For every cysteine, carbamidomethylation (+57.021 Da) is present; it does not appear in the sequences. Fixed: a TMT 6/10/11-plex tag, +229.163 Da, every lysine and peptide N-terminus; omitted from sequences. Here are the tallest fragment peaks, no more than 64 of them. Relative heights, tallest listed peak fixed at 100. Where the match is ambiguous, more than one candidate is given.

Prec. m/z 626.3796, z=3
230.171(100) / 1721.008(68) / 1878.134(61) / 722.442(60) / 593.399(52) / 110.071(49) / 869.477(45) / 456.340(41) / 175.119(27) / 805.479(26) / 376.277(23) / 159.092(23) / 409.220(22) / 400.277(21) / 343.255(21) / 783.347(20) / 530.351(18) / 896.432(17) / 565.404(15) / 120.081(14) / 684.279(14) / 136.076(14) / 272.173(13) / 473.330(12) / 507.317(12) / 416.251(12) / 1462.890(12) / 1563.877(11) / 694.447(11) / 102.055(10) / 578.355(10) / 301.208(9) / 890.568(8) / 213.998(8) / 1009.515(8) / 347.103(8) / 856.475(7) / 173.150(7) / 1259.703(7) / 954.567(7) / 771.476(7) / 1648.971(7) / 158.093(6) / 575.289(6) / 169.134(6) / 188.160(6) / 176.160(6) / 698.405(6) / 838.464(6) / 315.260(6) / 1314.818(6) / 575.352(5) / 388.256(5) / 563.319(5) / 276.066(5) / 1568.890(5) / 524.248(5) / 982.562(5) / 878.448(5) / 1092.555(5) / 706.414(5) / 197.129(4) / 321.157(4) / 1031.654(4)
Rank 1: WFEGQLKGPK - secure, 99%
Modified residues: only the fixed ones; Error: -0.5 ppm; Matched intensity: 27%; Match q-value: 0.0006; Species: Homo sapiens; Precursor neutral mass: 1876.117 Da; Residues the ladder does not order: E3-K7
Assigned peaks: cleaved tag at 230.171, y9-18(2+) at 722.442, y1 at 376.277, immonium W at 159.092, y3 at 530.351, immonium F at 120.081, y2 at 473.330, b1 at 416.251, immonium E at 102.055, y8 at 1314.818, a1 at 388.256, b2 at 563.319

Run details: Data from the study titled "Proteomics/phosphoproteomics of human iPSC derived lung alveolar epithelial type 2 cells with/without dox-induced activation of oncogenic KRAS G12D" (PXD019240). The biological source of the sample is Homo sapiens. Sample conditions: strain: iPSC line with NKX2-1 GFP and SFTPC tdTomato reporters; material: iPSC-derived alveolar epithelial type 2 cells; genotype: doxycycline-inducible KRAS G12D in AAVS1; extract: whole proteome; tmt mix: doxycycline vs vehicle. The peptides come from proteins digested with trypsin. Source instrument: Q Exactive HF-X. Where isotope peaks gave a fragment's charge, it was converted to its singly charged m/z.